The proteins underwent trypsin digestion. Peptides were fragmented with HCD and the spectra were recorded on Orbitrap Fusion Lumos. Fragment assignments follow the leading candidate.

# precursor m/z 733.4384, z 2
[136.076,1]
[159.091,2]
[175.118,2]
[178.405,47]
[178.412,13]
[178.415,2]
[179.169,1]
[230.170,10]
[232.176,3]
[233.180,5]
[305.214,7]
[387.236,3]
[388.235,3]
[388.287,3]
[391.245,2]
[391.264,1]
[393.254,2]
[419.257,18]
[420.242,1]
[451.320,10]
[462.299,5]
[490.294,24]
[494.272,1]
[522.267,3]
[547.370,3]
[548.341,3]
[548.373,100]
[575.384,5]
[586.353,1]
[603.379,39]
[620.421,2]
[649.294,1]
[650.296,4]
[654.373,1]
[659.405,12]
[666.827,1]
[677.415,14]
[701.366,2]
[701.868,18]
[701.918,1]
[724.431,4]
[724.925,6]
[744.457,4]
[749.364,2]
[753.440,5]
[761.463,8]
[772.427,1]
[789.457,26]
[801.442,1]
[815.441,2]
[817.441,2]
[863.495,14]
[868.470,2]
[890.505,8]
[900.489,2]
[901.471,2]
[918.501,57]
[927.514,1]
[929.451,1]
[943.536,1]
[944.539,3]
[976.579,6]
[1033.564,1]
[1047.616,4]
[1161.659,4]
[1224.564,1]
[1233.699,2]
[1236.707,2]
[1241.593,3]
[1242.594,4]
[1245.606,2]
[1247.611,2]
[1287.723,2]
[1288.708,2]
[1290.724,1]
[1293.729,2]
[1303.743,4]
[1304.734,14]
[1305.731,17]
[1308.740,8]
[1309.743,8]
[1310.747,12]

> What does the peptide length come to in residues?
Peptide length = 7 residues.

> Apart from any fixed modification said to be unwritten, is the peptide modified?
Yes, it bears a TMTpro tag on the N-terminus and a TMTpro tag on K7.

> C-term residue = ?
It is lysine (K).

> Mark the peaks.
y(1) +K(tmtpro) at 451.320 | y(2) +P at 548.373 | y(3) +E at 677.415 | y(4) +W at 863.495 | y(5) +L at 976.579 | y(6) +A at 1047.616 | b(1) +(tmtpro)-N at 419.257 | b(2) +A at 490.294 | b(3) +L at 603.379 | b(4) +W at 789.457 | b(5) +E at 918.501 | y(3)-H2O at 659.405 | b(3)-NH3 at 586.353 | b(4)-NH3 at 772.427 | b(5)-H2O at 900.489 | b(5)-NH3 at 901.471 | a(1) at 391.264 | a(2) at 462.299 | a(3) at 575.384 | a(4) at 761.463 | a(5) at 890.505 | precursor-H2O^2+ at 724.431 | precursor-NH3^2+ at 724.925 | immonium W at 159.091 | intact tag at 305.214

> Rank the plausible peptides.
(tmtpro)-NALWEPK(tmtpro) (high, 99%)

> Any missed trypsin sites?
No.

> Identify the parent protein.
Nuclear nucleic acid-binding protein C1D (C1D, Q13901), residues 120 to 126.

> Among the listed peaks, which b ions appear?
b1, b2, b3, b4 and b5.